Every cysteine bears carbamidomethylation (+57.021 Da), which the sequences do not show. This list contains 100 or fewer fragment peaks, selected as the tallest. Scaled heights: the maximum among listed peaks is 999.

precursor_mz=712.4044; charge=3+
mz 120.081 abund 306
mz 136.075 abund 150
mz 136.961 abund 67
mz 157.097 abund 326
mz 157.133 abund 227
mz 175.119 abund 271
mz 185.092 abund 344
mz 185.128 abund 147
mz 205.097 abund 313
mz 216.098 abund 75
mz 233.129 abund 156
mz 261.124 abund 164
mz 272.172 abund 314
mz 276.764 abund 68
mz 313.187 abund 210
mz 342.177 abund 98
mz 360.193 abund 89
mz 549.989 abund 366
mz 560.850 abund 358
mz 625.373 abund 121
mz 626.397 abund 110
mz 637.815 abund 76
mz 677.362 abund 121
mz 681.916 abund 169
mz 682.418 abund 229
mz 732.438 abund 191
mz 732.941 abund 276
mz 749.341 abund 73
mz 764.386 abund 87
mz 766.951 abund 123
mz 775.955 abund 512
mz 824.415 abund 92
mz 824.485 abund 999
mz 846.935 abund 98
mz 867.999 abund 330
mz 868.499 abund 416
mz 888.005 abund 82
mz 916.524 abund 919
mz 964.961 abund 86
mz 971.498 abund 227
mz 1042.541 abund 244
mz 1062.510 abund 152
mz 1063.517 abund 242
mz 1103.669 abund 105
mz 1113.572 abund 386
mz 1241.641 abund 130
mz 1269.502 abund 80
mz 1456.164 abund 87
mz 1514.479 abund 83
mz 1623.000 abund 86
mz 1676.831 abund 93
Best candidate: FGVPSPSTLEPQLRPLLQR, probability 99%
PTMs: none; Molecular formula: C97H159N27O27; Monoisotopic mass: 2134.1899 Da; Mass error: +0.7 ppm; Share of listed intensity explained: 58%; Backbone bonds with an ion: 11 of 18; Observed mass: 2134.191 Da
Peak labels: {"120.081": "imm. F", "157.097": "internal GV", "175.119": "y(1)+", "185.092": "internal PS", "205.097": "b(2)+", "560.850": "y(9)++", "625.373": "y(10)++", "626.397": "y(5)+", "681.916": "y(11)++", "682.418": "y(11)++ M+1", "732.438": "y(12)++", "732.941": "y(12)++ M+1", "766.951": "y(13)-H2O++", "775.955": "y(13)++", "824.485": "y(14)++", "867.999": "y(15)++", "868.499": "y(15)++ M+1", "916.524": "y(16)++", "1103.669": "y(9)-NH3+"}
Probable second peptide in the scan: AIQAAFFYLEPR, charge 2, m/z 713.38; its peaks: b(2)+ 185.128, y(2)+ 272.172, b(3)+ 313.187, y(5)+ 677.362, y(7)+ 971.498, y(8)+ 1042.541, y(9)+ 1113.572

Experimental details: For digestion, trypsin was used. The mass spectrometer used for acquisition was Q Exactive.